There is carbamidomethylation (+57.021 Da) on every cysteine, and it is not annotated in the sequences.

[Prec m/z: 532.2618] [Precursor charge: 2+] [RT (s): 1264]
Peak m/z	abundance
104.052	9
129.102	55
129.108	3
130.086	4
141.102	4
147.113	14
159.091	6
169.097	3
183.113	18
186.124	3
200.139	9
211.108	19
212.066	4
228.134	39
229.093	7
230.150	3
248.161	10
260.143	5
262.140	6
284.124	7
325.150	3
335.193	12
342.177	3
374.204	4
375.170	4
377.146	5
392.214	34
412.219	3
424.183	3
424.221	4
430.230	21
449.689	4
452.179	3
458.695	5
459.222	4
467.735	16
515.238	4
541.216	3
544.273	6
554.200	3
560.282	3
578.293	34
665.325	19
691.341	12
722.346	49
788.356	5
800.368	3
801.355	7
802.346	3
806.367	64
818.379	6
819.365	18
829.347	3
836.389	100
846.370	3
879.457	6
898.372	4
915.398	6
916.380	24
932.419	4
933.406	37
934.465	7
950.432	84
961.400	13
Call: INNGSWGSTK
Estimated confidence: 99%
Mods: none; Calculated monoisotopic mass: 1062.5094 Da; Precursor mass error: -0.4 ppm; Matched intensity: 65%; Cleavages seen: 9 of 9; Protein's organism: Flavobacterium johnsoniae; Residues whose order the peaks leave open: none
Identified fragments:
y(1)-H2O 129.102
y(1)-NH3 130.086
y(1) 147.113
imm W 159.091
a(2) 200.139
b(2)-NH3 211.108
b(2) 228.134
internal NN 229.093
y(2)-H2O 230.150
y(2) 248.161
b(3)-NH3 325.150
y(3) 335.193
b(3) 342.177
y(4)-H2O 374.204
y(4) 392.214
y(5)-H2O 560.282
y(5) 578.293
y(6) 665.325
y(7) 722.346
y(8)-H2O 818.379
y(8)-NH3 819.365
y(8) 836.389
y(9)-H2O 932.419
y(9)-NH3 933.406
y(9) 950.432
Probable co-eluting peptide: MKDFNPADK, charge 2, m/z 533.26; its peaks: b(2) 260.143, y(2) 262.140, b(3) 375.170, y(4) 430.230, y(5) 544.273, y(6) 691.341, y(7) 806.367, y(8) 934.465

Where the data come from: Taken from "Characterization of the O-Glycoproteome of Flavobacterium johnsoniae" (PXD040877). The material is from Flavobacterium johnsoniae UW101. Peptides were generated by digestion with trypsin. Which instrument? Orbitrap Fusion Lumos.